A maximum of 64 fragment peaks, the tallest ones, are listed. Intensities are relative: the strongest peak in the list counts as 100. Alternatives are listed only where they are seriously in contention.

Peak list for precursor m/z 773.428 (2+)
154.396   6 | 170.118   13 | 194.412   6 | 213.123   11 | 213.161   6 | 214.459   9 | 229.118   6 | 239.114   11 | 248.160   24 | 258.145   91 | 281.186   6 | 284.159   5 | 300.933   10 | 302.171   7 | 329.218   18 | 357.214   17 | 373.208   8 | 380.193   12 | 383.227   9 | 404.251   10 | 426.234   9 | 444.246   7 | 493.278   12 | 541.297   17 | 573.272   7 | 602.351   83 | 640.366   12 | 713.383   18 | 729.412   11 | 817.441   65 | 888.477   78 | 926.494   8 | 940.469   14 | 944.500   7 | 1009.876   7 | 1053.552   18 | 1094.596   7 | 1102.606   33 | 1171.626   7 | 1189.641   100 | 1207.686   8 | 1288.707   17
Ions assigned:
m/z 248.160: y2 +TK
m/z 404.251: y4 +GV
m/z 602.351: y6 +PT
m/z 817.441: y8 +SQ
m/z 888.477: y9 +A
m/z 1102.606: y10 +K[hydroxyisobutyryl]
m/z 1189.641: y11 +S
m/z 1288.707: y12 +V
m/z 258.145: b3 +SGL
m/z 357.214: b4 +V
m/z 444.246: b5 +S
m/z 729.412: b7 +K[hydroxyisobutyryl]A
m/z 944.500: b9 +SQ
m/z 329.218: y3-H2O
m/z 713.383: y7-NH3
m/z 1171.626: y11-H2O
m/z 426.234: b5-H2O
m/z 640.366: b6-H2O
m/z 926.494: b9-H2O
m/z 213.161: LV internal
m/z 284.159: SK[hydroxyisobutyryl]-H2O internal
m/z 302.171: SK[hydroxyisobutyryl] internal
m/z 373.208: SK[hydroxyisobutyryl]A internal
Putative peptide: SGLVSK[hydroxyisobutyryl]ASQPTGVTK (fairly confident)
Monoisotopic mass: 1544.8410 Da | Intensity explained: 77% | Backbone bonds with an ion: 8 of 14

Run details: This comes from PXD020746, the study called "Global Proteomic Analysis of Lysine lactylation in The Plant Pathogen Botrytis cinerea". Conditions of this sample: organism: Botrytis cinerea; strain: B05.10; material: mycelium; genotype: wild type; medium: YEPD; extract: anti-lactyllysine enriched tryptic peptides. Proteolysis was carried out with trypsin. Acquired on Q Exactive HF with HCD.